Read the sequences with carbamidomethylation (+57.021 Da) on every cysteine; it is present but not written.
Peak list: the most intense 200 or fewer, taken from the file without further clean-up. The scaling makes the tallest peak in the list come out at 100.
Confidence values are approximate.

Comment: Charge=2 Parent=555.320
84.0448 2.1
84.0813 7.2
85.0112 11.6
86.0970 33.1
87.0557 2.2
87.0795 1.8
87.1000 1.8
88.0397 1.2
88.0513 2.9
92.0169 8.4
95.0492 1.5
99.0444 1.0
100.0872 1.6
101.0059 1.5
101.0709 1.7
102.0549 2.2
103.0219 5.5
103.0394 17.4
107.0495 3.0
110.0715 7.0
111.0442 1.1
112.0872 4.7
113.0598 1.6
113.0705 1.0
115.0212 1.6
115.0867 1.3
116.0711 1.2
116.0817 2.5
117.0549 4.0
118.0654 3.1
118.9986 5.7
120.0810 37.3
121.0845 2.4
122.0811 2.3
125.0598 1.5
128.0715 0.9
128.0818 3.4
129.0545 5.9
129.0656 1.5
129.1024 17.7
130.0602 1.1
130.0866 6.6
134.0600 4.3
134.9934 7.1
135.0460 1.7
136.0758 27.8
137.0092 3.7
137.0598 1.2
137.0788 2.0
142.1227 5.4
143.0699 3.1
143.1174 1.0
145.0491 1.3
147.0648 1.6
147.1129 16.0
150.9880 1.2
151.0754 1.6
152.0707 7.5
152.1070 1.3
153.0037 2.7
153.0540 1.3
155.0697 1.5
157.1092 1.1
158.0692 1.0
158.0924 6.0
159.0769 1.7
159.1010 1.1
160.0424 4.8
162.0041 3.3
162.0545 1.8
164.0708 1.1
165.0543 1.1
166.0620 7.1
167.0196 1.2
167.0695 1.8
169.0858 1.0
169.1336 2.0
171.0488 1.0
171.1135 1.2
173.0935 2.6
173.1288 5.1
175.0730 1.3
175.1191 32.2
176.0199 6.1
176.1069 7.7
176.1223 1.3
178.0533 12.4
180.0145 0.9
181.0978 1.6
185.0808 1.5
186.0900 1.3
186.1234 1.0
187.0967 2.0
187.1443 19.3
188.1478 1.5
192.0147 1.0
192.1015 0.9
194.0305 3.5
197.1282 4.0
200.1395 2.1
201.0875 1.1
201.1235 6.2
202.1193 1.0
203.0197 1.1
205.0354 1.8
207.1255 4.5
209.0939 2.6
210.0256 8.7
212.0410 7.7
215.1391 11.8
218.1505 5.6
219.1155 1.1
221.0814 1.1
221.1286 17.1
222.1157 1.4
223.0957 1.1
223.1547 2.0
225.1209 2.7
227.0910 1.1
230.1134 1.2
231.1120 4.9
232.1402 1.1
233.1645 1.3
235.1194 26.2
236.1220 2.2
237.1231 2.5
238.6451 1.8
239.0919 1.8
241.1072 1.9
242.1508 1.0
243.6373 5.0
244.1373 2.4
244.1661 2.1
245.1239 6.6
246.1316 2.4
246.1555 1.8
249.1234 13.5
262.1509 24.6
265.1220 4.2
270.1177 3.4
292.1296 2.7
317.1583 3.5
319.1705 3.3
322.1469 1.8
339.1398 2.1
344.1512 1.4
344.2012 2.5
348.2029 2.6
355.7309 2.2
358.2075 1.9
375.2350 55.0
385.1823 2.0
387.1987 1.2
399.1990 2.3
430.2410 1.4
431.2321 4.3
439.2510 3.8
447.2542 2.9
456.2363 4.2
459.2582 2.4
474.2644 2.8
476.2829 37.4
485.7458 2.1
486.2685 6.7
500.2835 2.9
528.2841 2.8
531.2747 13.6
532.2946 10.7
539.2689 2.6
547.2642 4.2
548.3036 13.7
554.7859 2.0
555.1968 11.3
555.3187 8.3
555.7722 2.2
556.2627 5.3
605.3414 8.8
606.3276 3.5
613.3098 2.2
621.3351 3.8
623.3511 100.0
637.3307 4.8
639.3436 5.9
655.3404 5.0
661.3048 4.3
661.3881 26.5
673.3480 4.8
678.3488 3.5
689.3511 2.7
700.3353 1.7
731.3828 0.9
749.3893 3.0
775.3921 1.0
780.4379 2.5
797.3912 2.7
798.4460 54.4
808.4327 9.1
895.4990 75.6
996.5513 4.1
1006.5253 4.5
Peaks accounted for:
- 84.0813: immonium K-NH3
- 86.0970: immonium L/I
- 87.1000: immonium L/I isotope
- 110.0715: immonium H
- 129.1024: y1-H2O
- 130.0866: y1-NH3
- 147.1129: y1
- 187.1443: a2
- 188.1478: a2 isotope
- 197.1282: b2-H2O
- 200.1395: y2-H2O
- 201.1235: y2-NH3
- 215.1391: b2
- 218.1505: y2
- 230.1134: internal ASA
- 348.2029: internal PHL
- 358.2075: y4-H2O
- 439.2510: y9-H2O 2+
- 447.2542: y5
- 531.2747: y6-NH3
- 548.3036: y6
- 555.3187: precursor 2+
- 661.3881: y7
- 780.4379: y8-H2O
- 798.4460: y8
- 895.4990: y9
- 996.5513: y10
Possible sequences: {"ITPHLTASAAK": 0.99}
Elemental formula: C49H84N14O15
Cleavages seen: 8 of 10
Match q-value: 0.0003
Protein match: Trehalose synthase complex regulatory subunit TSL1 (TSL1, P38427)
Location: 246-256
Species: Saccharomyces cerevisiae
Measured neutral mass: 1108.625 Da
Stretches of unproven order: A7-A9

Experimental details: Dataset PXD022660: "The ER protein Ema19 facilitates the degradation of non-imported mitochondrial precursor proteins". Species in the dataset: Chlamydomonas reinhardtii and Saccharomyces cerevisiae. Conditions of this sample: material: cell lysate; medium: full medium with 2% glucose; extract: GFP-Trap co-immunoprecipitation, on-bead tryptic digest. Proteolysis: trypsin. MS used: Q Exactive HF. Peaks come from MaxQuant's processed lists, in which most multiply charged fragments are given as 1+.